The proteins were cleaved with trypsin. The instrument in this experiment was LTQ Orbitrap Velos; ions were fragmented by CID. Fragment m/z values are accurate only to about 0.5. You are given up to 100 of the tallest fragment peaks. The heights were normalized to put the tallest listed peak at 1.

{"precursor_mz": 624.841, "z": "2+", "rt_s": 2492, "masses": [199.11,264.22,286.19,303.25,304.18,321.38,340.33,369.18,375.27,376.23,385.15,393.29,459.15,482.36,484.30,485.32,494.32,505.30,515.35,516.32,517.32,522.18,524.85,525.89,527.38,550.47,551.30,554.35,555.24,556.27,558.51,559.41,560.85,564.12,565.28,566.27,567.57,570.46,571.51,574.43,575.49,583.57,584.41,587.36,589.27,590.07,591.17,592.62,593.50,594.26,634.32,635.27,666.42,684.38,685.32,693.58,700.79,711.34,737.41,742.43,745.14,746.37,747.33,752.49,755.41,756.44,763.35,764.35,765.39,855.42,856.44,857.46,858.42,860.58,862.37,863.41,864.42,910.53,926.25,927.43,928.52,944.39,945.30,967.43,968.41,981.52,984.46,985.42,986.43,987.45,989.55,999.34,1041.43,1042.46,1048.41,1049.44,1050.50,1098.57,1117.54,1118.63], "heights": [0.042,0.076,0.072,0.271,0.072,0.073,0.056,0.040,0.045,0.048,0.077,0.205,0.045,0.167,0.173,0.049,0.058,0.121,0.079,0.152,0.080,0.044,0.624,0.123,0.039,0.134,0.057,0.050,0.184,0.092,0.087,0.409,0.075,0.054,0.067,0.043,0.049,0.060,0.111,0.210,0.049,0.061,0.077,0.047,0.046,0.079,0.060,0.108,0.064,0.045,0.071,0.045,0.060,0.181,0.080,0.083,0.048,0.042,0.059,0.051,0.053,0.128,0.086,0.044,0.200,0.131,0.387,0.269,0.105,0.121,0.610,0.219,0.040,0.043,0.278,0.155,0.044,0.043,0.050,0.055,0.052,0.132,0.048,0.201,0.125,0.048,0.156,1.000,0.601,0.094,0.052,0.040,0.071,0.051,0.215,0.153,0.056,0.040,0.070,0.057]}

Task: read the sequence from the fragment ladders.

The uncharged mass of the precursor at m/z 624.841 (2+) is 1247.667 Da.

Starting from water plus a proton (19.018), the y series reads from the C-terminus:
y 321.38: +302.36 = residues left unassigned
y 484.30: +162.92 = Y
y 555.24: +70.94 = A
y 684.38: +129.14 = E
y 755.41: +71.03 = A
y 856.44: +101.03 = T
y 985.42: +128.98 = E
y 1117.54: +132.12 = residues left unassigned
Taking the last y ion from MH+ leaves 131.13 = M

Start at 1.007 (a proton) and follow the b series from the N-terminus:
b 264.22: +263.21 = residues left unassigned
b 393.29: +129.07 = E
b 494.32: +101.03 = T
b 565.28: +70.96 = A
b 765.39: +200.11 = a gap, perhaps A + E, or L/I + S, or T + V
b 1041.43: +276.04 = a gap, perhaps E + F, or E + M(+15.99), or L/I + Y
b 1098.57: +57.14 = G
From the end of the b ladder to the whole peptide (MH+, less water): 132.09 = residues left unassigned

From b 1041.43, y 321.38 and the neutral mass: 113.13 = L/I

Together the steps give M[132.12 Da]ETAEAYLG[132.09 Da], with each open stretch written as its mass. Mass does not tell L from I, so L stands for either.

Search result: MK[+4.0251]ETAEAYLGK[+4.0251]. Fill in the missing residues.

K[+4.0251] weighs 132.120, for the gap of 132.12.
K[+4.0251] weighs 132.120, for the gap of 132.09.
Peptide mass: 1247.667 Da (calculated).

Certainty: confident
Annotated peaks:
985.42 y9
856.44 y8
986.43 y9 M+1
559.41 y10^2
303.25 y3-H2O
857.46 y8 M+1
393.29 b3
755.41 y7
555.24 y5
684.38 y6
484.30 y4
765.39 b7
685.32 y6 M+1
264.22 b2
321.38 y3
1041.43 b9
1117.54 y10
565.28 b5
494.32 b4
1118.63 y10 M+1
1042.46 b9 M+1
485.32 y4 M+1
376.23 b3-NH3
375.27 b3-H2O
1098.57 b10